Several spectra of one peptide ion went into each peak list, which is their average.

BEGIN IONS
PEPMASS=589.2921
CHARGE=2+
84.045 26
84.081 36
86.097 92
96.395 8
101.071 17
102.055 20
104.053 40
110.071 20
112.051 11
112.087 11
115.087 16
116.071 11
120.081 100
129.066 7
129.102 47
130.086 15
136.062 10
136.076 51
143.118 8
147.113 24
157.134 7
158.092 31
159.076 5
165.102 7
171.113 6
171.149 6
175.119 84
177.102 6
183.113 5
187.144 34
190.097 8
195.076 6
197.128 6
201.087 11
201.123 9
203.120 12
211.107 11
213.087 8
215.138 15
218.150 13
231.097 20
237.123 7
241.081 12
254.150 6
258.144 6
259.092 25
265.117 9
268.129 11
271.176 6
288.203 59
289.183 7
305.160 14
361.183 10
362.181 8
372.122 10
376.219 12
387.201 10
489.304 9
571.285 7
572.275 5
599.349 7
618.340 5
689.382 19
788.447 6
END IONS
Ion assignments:
| m/z | ion |
|---|---|
| 147.113 | y1 |
| 218.150 | y2 |
| 289.183 | y3 |
| 376.219 | y4 |
| 489.304 | y5 |
| 618.340 | y6 |
| 689.382 | y7 |
| 788.447 | y8 |
| 259.092 | b2 |
| 129.102 | y1-H2O |
| 130.086 | y1-NH3 |
| 201.123 | y2-NH3 |
| 271.176 | y3-H2O |
| 241.081 | b2-H2O |
| 372.122 | b3-H2O |
| 102.055 | a1 |
| 231.097 | a2 |
| 84.045 | E-H2O immonium |
| 84.081 | K-NH3 immonium |
| 86.097 | L/I immonium |
| 104.053 | M immonium |
Call: EEMVAELSAAK
Certainty: very high, 99%
Modified residues: none
Monoisotopic mass: 1176.5696 Da
Bonds covered: 9 of 10
Organism: Escherichia coli
Residues the ladder does not order: none

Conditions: Species: Escherichia coli. Fragmentation was done with HCD.